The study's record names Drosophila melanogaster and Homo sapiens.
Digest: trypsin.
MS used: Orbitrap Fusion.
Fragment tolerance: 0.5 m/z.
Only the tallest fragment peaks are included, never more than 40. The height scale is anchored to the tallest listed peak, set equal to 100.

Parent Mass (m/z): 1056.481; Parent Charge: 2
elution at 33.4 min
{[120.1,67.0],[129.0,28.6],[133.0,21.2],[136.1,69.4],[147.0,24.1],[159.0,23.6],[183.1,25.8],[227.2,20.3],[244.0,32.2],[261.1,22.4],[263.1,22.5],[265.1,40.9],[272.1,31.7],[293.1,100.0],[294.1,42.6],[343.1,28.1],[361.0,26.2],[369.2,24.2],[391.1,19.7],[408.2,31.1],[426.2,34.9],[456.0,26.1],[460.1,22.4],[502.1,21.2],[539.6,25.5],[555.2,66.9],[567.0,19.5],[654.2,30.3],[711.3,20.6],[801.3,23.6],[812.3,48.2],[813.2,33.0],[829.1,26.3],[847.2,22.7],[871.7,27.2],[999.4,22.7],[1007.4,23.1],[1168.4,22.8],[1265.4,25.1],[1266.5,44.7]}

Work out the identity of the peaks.
147.0 y1 | 408.2 y3 | 555.2 y4 | 654.2 y5 | 812.3 y7 | 1265.4 y11 | 293.1 b2 | 456.0 b3 | 847.2 b7 | 129.0 y1-18 | 391.1 y3-17 | 265.1 a2 | 829.1 y15(2+) or b7-18 | 120.1 imm. F | 159.0 imm. W

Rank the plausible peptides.
YEYSC[+57.0215]GSPLGWSAVFNFK - confident